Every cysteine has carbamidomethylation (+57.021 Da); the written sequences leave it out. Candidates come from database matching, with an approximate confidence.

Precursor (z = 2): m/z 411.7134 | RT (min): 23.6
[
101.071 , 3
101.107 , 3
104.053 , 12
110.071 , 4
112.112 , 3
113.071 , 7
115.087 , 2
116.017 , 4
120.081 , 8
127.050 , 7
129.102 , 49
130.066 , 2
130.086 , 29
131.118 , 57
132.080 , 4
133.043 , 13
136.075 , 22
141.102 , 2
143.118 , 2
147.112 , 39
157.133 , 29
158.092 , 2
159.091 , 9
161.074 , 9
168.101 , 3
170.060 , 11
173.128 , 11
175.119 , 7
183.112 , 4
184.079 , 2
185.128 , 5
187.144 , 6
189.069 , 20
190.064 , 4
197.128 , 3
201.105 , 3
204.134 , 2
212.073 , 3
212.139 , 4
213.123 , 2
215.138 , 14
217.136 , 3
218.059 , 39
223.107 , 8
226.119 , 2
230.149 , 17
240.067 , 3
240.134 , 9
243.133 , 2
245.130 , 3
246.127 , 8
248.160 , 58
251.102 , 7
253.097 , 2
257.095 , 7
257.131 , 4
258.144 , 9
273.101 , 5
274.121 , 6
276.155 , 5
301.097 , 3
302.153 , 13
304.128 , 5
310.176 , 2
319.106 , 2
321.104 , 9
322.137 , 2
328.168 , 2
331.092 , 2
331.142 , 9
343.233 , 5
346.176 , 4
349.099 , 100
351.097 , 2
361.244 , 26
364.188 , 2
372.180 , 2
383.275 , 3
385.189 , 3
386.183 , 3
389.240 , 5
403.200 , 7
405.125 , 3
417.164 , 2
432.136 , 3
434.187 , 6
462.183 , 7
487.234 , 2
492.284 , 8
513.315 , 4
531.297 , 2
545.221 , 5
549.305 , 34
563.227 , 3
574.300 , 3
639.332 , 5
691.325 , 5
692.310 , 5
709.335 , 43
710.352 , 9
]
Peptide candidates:
#1 LCGMLTK: 0.99
Mods: only the fixed ones; Elemental formula: C34H63N9O10S2; Theoretical neutral mass: 821.4139 Da; Mass error: -2.0 ppm; Explained intensity: 52%; Bond coverage: 6 of 6; From protein: IgGFc-binding protein (FCGBP, Q9Y6R7); Location: 673-679; Precursor neutral mass: 821.412 Da; Stretches of unproven order: none
Annotated peaks: 147.112 (y1 +K); 248.160 (y2 +T); 361.244 (y3 +L); 492.284 (y4 +M); 549.305 (y5 +G); 709.335 (y6 +C); 274.121 (b2 +LC); 331.142 (b3 +G); 462.183 (b4 +M); 129.102 (y1-H2O); 130.086 (y1-NH3); 230.149 (y2-H2O); 343.233 (y3-H2O); 531.297 (y5-H2O); 691.325 (y6-H2O); 692.310 (y6-NH3); 246.127 (a2); 434.187 (a4); 403.200 (precursor-NH3++); 302.153 (internal GML); 328.168 (internal MLT-H2O); 346.176 (internal MLT); 349.099 (internal CGM); 101.107 (immonium K); 104.053 (immonium M); 133.043 (immonium C(cam))

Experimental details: Species in the dataset: Mycobacterium tuberculosis and Homo sapiens. Recorded for this sample: extract: FASP tryptic digest. Proteolysis was carried out with trypsin. How were the spectra acquired? On Q Exactive, using HCD.